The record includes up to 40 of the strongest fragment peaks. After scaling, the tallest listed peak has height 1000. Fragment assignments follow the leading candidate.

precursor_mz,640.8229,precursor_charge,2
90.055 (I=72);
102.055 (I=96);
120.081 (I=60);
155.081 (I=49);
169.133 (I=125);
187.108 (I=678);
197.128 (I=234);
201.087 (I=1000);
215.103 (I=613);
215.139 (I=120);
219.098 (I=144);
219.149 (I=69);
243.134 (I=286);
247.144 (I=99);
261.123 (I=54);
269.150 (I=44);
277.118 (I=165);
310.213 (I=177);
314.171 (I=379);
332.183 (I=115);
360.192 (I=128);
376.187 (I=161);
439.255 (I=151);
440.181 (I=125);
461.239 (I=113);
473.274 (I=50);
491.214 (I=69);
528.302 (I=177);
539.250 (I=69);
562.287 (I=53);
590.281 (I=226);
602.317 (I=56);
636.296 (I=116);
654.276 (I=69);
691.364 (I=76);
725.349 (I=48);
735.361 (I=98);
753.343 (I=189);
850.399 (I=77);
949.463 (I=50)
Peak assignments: {"y1": 90.055, "y2": 219.098, "y3": 332.183, "y5": 528.302, "y6": 691.364, "b2": 215.103, "b3": 314.171, "b4": 461.239, "b5": 590.281, "b6": 753.343, "b7": 850.399, "b8": 949.463, "y2-H2O": 201.087, "a2": 187.108, "a5": 562.287, "a6": 725.349, "int. PV-CO": 169.133, "int. PV": 197.128, "int. IE-CO": 215.139, "int. VF-CO": 219.149, "int. IE": 243.134, "int. VF": 247.144, "int. YP": 261.123, "int. FE": 277.118, "int. PVI": 310.213, "int. YPV": 360.192, "int. VFE": 376.187, "int. PVIE": 439.255, "int. FEY": 440.181, "int. YPVI": 473.274, "int. VFEY": 539.250, "Imm-E": 102.055, "Imm-F": 120.081}
Assignment: DVVFEYPVIEA
Estimated probability: 0.99
Elemental formula: C61H89N11O19 | Precursor mass error: -1.9 ppm | Bond coverage: 9 of 10 | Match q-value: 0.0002 | Protein's organism: Arabidopsis thaliana | Residues the ladder does not order: D1-V2

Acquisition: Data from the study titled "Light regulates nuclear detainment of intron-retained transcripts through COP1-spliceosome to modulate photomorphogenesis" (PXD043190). Material from Arabidopsis thaliana was analysed. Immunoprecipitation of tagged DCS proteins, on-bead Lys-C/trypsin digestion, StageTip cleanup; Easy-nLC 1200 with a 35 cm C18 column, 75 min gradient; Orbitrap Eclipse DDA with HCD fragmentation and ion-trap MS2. Experimental condition: genotype: DCS3 overexpression (HA tag); treatment: immunoprecipitation bait DCS3 (HA tag). Digestion was done with trypsin. Method used for fragmentation: HCD.